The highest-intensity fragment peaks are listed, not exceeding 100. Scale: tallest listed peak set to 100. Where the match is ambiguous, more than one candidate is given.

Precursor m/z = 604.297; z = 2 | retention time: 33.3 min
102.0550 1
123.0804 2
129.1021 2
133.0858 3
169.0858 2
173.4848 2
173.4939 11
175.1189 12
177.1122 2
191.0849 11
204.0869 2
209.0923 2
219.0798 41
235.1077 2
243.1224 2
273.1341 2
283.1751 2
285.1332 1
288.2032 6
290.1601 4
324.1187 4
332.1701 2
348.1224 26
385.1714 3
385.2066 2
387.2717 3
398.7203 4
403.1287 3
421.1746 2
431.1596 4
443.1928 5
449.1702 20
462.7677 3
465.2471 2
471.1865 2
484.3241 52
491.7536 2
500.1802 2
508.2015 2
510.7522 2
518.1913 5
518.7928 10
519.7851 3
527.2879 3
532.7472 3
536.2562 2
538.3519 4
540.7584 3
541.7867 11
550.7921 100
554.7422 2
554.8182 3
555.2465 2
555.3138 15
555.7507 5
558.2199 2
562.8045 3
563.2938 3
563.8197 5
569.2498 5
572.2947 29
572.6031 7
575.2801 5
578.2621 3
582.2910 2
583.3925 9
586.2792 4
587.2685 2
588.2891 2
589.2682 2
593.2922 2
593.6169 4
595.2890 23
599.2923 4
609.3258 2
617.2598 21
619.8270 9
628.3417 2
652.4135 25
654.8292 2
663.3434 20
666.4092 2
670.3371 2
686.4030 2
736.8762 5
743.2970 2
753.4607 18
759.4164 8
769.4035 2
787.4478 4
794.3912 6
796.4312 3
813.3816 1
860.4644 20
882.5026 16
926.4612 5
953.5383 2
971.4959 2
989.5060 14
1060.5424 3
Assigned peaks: none made
Assignment: unidentified
Measured neutral mass: 1206.579 Da

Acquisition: Proteins were subjected to digestion with trypsin. Fragment spectra were generated by HCD and measured on Orbitrap Fusion.